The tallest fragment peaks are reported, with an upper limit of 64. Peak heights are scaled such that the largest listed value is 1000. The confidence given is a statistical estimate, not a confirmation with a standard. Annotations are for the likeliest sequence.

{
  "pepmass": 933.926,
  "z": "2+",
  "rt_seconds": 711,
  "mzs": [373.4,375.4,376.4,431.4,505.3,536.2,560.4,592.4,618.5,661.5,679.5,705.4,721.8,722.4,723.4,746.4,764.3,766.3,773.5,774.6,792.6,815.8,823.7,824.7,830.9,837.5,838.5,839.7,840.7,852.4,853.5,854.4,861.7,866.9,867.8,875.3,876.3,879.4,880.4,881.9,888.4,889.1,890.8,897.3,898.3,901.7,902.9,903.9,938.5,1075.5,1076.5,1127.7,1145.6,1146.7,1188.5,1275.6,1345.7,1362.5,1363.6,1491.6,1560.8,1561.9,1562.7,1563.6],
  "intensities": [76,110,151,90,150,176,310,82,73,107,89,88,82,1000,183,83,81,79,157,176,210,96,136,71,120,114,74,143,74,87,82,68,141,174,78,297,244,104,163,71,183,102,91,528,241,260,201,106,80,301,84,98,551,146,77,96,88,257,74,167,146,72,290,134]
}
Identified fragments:
536.2,y4
722.4,y6 +GE
837.5,y7 +D
938.5,y8 +T
1075.5,y9 +H
1188.5,y10 +L
1275.6,y11 +S
1362.5,y12 +S
1491.6,y13 +E
746.4,y13^2
376.4,b1 +(itraq8)-A
505.3,b2 +E
592.4,b3 +S
679.5,b4 +S
792.6,b5 +L
1145.6,b8 +HTD
705.4,y6-NH3
774.6,b5-H2O
1127.7,b8-H2O
723.4,y6 iso1
838.5,y7 iso1
1076.5,y9 iso1
1146.7,b8 iso1
1363.6,y12 iso1
Potential peptides:
1) (itraq8)-AESSLHTDGENSC(cam)R (confidence 0.99)
Modified residues: an iTRAQ 8-plex tag on the N-terminus and carbamidomethylation on C13
Chemical formula: C66[13C]7H119N24[15N]O30S
Calculated monoisotopic mass: 1865.8481 Da
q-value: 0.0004
Source protein: Xylosyltransferase 1 (Xylt1, Q9EPI1)
Position in protein: 528-541
Neutral mass: 1865.837 Da
Order not fixed by the main ion series: G9-E10, N11-R14

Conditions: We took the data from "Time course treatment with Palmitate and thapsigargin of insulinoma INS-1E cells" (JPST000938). Organism(s): Rattus rattus. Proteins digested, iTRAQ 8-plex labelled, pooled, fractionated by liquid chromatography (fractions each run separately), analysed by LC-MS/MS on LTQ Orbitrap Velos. Experimental condition: material: INS-1E insulinoma cells; strain: INS-1E. The sample was digested using trypsin. The instrument in this experiment was LTQ Orbitrap Velos; ions were fragmented by CID. Low-resolution MS/MS; allow 0.5 m/z on fragment masses.